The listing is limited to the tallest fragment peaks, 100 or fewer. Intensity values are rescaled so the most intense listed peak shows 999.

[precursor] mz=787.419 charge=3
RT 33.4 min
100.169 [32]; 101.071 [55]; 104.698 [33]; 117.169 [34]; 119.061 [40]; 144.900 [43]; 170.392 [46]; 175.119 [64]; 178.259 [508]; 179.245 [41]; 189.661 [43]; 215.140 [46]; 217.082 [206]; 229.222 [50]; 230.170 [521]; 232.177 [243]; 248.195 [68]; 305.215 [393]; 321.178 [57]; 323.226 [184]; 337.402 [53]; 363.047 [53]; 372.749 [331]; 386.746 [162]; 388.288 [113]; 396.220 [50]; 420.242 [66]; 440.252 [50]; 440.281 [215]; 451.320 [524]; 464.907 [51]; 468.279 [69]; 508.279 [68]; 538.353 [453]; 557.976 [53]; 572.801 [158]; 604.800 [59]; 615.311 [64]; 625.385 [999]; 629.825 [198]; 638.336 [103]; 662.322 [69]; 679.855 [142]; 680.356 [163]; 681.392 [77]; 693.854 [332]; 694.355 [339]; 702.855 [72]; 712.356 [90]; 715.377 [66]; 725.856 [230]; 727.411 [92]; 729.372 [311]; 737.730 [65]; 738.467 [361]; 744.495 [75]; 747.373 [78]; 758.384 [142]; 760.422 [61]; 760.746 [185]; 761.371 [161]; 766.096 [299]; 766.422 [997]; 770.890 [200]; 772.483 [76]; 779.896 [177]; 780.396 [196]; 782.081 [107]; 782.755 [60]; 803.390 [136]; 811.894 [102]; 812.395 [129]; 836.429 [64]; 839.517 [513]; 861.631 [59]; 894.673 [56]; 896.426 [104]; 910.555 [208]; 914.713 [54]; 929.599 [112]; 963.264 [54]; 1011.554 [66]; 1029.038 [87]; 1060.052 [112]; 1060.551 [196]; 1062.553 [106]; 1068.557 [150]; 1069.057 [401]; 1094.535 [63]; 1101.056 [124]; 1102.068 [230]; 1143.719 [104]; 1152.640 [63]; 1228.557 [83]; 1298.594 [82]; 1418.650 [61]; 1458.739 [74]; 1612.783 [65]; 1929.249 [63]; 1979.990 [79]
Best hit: ESLHM(ox)SALNSAPPAVTISSK(tmtpro)
P(correct): 70%
Runners-up: ESLH(ox)MSALNSAPPAVTISSK(tmtpro) (prob. 5%); another sequence or form (prob. 25%)
The fragments leave the site open.
Measured neutral mass: 2359.235 Da
Fragment ions (top candidate):
- y3, 625.385
- y1, 451.320
- y5, 839.517
- y2, 538.353
- whole tag, 305.215
- y4, 738.467
- b2, 217.082
- b15^2+, 761.371
- b16-NH3^2+, 803.390
- b16^2+ isotope, 812.395
- b16^2+, 811.894

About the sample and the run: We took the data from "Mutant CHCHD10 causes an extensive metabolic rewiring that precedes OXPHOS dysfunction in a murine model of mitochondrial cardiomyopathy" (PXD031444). The sample under study is from Mus musculus. Protein digestion was performed with trypsin. Instrument: Orbitrap Fusion Lumos; fragmentation: HCD.